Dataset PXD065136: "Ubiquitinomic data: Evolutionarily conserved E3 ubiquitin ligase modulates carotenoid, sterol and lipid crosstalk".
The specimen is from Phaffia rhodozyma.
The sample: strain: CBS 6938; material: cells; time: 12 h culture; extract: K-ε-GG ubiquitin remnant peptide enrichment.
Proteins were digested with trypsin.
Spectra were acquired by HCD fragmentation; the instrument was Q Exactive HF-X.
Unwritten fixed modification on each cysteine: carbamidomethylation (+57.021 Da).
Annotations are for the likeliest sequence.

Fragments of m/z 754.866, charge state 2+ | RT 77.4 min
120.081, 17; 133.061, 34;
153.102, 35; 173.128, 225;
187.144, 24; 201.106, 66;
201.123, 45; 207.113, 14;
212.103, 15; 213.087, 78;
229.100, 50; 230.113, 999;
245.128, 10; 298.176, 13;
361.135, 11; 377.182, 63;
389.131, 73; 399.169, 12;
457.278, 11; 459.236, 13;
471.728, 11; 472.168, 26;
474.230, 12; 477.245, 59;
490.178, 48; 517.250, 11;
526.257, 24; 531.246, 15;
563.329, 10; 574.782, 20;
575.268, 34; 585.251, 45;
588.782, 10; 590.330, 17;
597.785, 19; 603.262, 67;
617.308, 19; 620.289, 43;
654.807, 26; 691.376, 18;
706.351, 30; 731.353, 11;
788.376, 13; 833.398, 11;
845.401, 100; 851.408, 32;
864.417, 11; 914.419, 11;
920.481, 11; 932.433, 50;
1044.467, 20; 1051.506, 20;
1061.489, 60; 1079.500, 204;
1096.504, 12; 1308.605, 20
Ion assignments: 133.061 -> y1 +N | 230.113 -> y2 +P | 377.182 -> y3 +F | 706.351 -> y5 +K(gg)S | 920.481 -> y7 +TL | 1308.605 -> y10 +PMC | 654.807 -> y10(2+) | 201.123 -> b2 +SI | 298.176 -> b3 +P | 212.103 -> y2-H2O | 213.087 -> y2-NH3 | 173.128 -> a2 | 201.106 -> int. PM-CO | 229.100 -> int. PM | 245.128 -> int. FP | 389.131 -> int. PMC | 457.278 -> int. TLK(gg) | 459.236 -> int. K(gg)SF-H2O | 477.245 -> int. K(gg)SF | 490.178 -> int. PMCT | 590.330 -> int. LK(gg)SF | 603.262 -> int. PMCTL | 617.308 -> int. CTLK(gg) | 845.401 -> int. PMCTLK(gg) | 120.081 -> imm F
Candidate: SIPMCTLK(gg)SFPN (confident)
Mods: a diglycine remnant of ubiquitin on K8 | Explained intensity: 71% | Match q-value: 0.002 | Species: Phaffia rhodozyma | Observed mass: 1507.717 Da | Cleavage: one end was not made by the enzyme